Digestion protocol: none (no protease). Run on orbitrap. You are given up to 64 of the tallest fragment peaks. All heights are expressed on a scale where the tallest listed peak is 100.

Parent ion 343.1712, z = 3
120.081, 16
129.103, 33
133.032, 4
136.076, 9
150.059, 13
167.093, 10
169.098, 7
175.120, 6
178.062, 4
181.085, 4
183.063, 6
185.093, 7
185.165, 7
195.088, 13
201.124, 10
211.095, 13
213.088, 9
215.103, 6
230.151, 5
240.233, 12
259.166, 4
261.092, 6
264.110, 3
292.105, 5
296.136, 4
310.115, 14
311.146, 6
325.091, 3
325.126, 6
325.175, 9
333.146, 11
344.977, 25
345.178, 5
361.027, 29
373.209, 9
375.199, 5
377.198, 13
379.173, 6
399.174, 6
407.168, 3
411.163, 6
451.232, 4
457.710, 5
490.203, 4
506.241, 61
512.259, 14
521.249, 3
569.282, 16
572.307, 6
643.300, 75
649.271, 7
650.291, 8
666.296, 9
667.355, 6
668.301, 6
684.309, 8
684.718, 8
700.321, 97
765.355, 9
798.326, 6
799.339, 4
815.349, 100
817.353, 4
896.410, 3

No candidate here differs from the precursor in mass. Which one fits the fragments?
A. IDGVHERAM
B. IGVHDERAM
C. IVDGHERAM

It's C: IVDGHERAM.

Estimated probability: 99%
Fragment ions: 150.059 y1, 167.093 internal GH-CO, 185.165 a2, 195.088 internal GH, 215.103 internal VD, 310.115 internal DGH, 377.198 y3, 399.174 y7-H2O++, 457.710 y8++, 506.241 y4, 643.300 y5, 700.321 y6, 798.326 y7-NH3, 815.349 y7, 896.410 y8-H2O